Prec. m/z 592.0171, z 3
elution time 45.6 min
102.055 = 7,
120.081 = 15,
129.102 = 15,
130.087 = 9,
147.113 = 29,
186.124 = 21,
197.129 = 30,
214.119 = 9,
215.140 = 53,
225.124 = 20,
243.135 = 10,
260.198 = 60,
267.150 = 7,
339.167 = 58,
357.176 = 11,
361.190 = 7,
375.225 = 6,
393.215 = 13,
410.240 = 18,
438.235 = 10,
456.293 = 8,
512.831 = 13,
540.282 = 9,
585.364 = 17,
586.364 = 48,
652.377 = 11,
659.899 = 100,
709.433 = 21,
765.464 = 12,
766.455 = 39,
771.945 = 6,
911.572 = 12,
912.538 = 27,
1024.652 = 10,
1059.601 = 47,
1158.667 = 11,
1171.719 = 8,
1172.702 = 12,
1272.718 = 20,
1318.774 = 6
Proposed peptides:
1. ELNVFFLGRIPLDIK (99%)
Mods: none
Elemental formula: C85H136N20O21
Intensity explained: 73%
Bonds covered: 10 of 14
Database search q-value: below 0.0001
Source protein: Iron-sulfur cluster carrier protein (MMP0704, Q6LZC5)
Species: Methanococcus maripaludis
Assigned peaks: 659.899 (y11²⁺); 260.198 (y2); 339.167 (b3-H2O); 215.140 (a2); 586.364 (y10²⁺); 766.455 (y13²⁺); 147.113 (y1); 186.124 (internal NV-CO); 709.433 (y12²⁺); 225.124 (b2-H2O); 585.364 (y5); 120.081 (immonium F); 129.102 (y1-H2O); 512.831 (y9²⁺); 911.572 (y8); 357.176 (b3); 243.135 (b2); 1024.652 (y9); 438.235 (b4-H2O); 130.087 (y1-NH3); 214.119 (internal NV); 1171.719 (y10); 456.293 (y8²⁺); 102.055 (a1); 361.190 (internal NVF); 375.225 (y3)

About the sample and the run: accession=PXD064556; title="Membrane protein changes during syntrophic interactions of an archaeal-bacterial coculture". Organisms in this study: Nitratidesulfovibrio vulgaris str. Hildenborough and Methanococcus maripaludis S2. Sample details: treatment: monoculture; material: whole cells; medium: CCMA medium, anaerobic, 37 °C; time: stationary phase. Protease: trypsin. Fragmentation by HCD; spectra measured on Orbitrap Exploris 480.